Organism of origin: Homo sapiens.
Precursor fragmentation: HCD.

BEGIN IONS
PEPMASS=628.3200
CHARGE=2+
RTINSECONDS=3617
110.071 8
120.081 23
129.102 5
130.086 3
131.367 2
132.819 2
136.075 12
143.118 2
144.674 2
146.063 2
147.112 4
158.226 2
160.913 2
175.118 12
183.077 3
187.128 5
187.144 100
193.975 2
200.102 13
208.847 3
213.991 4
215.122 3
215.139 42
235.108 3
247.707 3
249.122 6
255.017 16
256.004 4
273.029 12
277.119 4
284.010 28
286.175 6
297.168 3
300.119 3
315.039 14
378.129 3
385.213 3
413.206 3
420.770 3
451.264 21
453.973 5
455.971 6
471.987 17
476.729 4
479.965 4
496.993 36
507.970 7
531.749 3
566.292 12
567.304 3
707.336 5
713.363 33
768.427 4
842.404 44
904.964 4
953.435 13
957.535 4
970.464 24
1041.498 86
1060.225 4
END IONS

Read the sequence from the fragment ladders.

The precursor ion at m/z 628.3200 carries charge 2+, so its neutral mass is 1254.625 Da.

From a start of water plus a proton (19.018), the y ions read from the C-terminal end:
y1 175.118: +156.100 = R
y3 451.264: +276.146 = possibly L/I + Y (order not shown)
y4 566.292: +115.028 = D
y5 713.363: +147.071 = F
y6 842.404: +129.041 = E
y7 970.464: +128.060 = Q
y8 1041.498: +71.034 = A
The whole peptide (MH+) lies 214.13 above the last y ion, matching possibly L/I + T (order not shown)

Series: b; read from: N-terminus; start: a proton (1.007):
b2 215.139: +214.132 = possibly L/I + T (order not shown)
b3 286.175: +71.036 = A

Putting the steps together: <gap 214.132>AQEFD<gap 276.146>R. This is not a full sequence.

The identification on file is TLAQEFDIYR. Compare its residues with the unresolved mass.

214.132 Da is TL, whose residues add up to 214.132.
276.146 Da is IY, whose residues add up to 276.147.
Its calculated mass is 1254.624 Da, and the precursor gives 1254.625.

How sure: confident
Peak assignments: immonium F 120.081 | immonium Y 136.075 | y1 175.118 | a2 187.144 | internal AQ 200.102 | b2 215.139 | internal EF-CO 249.122 | internal EF 277.119 | b3 286.175 | y3 451.264 | y7-H2O^2+ 476.729 | y4 566.292 | y5 713.363 | y6 842.404 | y7-NH3 953.435 | y7 970.464 | y8 1041.498